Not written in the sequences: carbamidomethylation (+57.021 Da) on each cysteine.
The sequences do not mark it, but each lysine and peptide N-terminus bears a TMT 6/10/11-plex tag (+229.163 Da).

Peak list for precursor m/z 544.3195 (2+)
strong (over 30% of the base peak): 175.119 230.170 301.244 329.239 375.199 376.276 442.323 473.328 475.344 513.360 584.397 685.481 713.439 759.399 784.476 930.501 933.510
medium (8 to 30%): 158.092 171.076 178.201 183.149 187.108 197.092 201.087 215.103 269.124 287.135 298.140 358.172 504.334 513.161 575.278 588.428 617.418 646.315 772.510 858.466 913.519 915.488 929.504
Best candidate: VLAAEAER [99%]
Formula: C44[13C]4H83N12[15N]O15 | Protein: General transcription factor II-I (Gtf2i, Q9ESZ8) | Position in protein: 199-206 | Species: Mus musculus | Precursor neutral mass: 1086.624 Da | Residues whose order the peaks leave open: none
Assigned peaks: {"y1": 175.119, "y3": 375.199, "y5": 575.278, "y6": 646.315, "y7": 759.399, "b1": 329.239, "b2": 442.323, "b3": 513.360, "b4": 584.397, "b5": 713.439, "b6": 784.476, "b7": 913.519, "y1-NH3": 158.092, "y2-NH3": 287.135, "y3-NH3": 358.172, "a1": 301.244, "AE internal": 201.087, "tag ion": 230.170}

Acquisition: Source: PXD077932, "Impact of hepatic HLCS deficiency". Sample: Mus musculus. Conditions of this sample: run type: fraction series; material: liver; genotype: Hlcs floxed; time: 24 h fasted; tmt mix: eGFP-injected control and iCre-injected Hlcs liver knockout; fraction: 19. Cleavage enzyme: trypsin. Fragmentation by HCD; spectra measured on Orbitrap Fusion Lumos.